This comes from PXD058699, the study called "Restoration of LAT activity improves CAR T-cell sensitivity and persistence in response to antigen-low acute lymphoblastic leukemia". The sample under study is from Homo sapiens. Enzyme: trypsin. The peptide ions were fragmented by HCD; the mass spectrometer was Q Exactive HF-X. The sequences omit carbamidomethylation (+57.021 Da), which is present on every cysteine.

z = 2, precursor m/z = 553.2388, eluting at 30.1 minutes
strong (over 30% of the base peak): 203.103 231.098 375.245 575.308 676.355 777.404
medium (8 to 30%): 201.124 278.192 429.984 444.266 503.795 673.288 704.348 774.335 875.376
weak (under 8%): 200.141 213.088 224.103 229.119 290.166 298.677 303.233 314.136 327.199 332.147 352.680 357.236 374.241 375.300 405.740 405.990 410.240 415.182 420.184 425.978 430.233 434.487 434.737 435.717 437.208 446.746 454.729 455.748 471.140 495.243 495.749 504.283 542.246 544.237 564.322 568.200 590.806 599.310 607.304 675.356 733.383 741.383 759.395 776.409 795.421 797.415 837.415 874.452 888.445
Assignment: TETTMS[Phospho]PPR[Label:13C(6)]
ID confidence: 0.99
Modifications: phosphorylation on S6 and a heavy SILAC label on R9 | Elemental formula: C35[13C]6H71N12O19PS | Monoisotopic mass: 1104.4618 Da | Explained intensity: 68% | Bonds covered: 6 of 8 | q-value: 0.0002 | Source protein: Zinc finger protein 646 (ZNF646, O15015) | Position in protein: 607-615 | Observed mass: 1104.463 Da | Order not shown by the fragments: T1-E2, P8-R9
Peaks accounted for: [(278.192, "y2"), (375.245, "y3"), (542.246, "y4"), (673.288, "y5"), (774.335, "y6"), (875.376, "y7"), (231.098, "b2"), (332.147, "b3"), (357.236, "y3-H2O"), (444.266, "y4-H3PO4"), (575.308, "y5-H3PO4"), (676.355, "y6-H3PO4"), (777.404, "y7-H3PO4"), (213.088, "b2-H2O"), (314.136, "b3-H2O"), (415.182, "b4-H2O"), (203.103, "a2"), (544.237, "precursor-H2O 2+")]